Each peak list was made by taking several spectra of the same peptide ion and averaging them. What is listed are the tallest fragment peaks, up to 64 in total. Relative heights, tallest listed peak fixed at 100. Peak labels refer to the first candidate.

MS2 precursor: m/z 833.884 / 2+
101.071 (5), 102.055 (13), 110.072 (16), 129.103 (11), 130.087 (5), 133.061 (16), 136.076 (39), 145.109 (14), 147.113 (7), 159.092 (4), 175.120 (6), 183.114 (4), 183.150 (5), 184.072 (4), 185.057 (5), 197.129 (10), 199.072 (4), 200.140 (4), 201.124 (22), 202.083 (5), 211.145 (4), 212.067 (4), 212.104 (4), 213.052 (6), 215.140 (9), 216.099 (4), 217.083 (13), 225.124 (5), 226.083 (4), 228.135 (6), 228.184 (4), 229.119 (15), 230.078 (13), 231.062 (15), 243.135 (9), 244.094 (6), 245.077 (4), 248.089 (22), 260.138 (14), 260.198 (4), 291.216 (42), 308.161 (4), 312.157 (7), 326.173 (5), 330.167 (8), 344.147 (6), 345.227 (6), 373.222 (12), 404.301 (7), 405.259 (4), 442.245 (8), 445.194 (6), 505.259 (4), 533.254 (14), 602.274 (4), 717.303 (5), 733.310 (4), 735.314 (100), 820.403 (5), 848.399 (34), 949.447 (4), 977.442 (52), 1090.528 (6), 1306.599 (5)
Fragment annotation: 102.055 immonium E, 133.061 y1, 145.109 cleaved tag, 197.129 int. LT-H2O, 199.072 int. TD-H2O, 201.124 int. DI-CO, 215.140 int. LT, 217.083 int. TD, 225.124 int. IE-H2O, 229.119 int. DI, 230.078 y2-H2O, 231.062 y2-NH3, 243.135 int. IE, 248.089 y2, 260.138 b1, 312.157 int. LTD-H2O, 330.167 int. LTD, 344.147 y3-NH3, 345.227 a2, 373.222 b2, 445.194 int. SDIE, 505.259 a3, 533.254 b3, 602.274 b4-H2O, 717.303 b5-H2O, 735.314 b5, 820.403 a6, 848.399 b6, 949.447 a7, 977.442 b7, 1090.528 b8, 1306.599 b10
Assignment: [iTRAQ4plex]-DIC[Carbamidomethyl]SDIELTDIDN
Probability: 99%
Modifications: an iTRAQ 4-plex tag on the N-terminus and carbamidomethylation on C3
Chemical formula: C65[13C]3H111N16[15N]O29S
Matched intensity: 66%
Order not shown by the fragments: S4-D5, T9-D10

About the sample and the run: Sample from Plasmodium falciparum. Acquired with HCD fragmentation.